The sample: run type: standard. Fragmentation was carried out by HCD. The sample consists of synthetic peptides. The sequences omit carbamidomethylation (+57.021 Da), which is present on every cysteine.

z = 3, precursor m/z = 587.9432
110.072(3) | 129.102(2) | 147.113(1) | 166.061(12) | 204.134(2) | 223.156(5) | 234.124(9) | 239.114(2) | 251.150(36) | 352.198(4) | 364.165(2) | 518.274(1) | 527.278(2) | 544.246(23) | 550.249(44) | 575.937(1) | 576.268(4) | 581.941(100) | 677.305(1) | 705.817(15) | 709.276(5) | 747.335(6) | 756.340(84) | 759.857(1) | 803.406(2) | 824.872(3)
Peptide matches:
- IHTGLRPYDCGQCGK	high
Modified residues: only the fixed ones; Theoretical neutral mass: 1760.8087 Da; Order not fixed by the main ion series: L5-D9, C10-Q12
Matched peaks:
147.11: y1
204.13: y2
364.17: y3
709.28: y6
677.31: y11++
705.82: y12++
756.34: y13++
824.87: y14++
550.25: y14+++
251.15: b2
352.20: b3
527.28: b9++
129.10: y1-H2O
747.34: y13-H2O++
518.27: b9-H2O++
223.16: a2
581.94: parent-H2O+++
239.11: HT internal
110.07: H immonium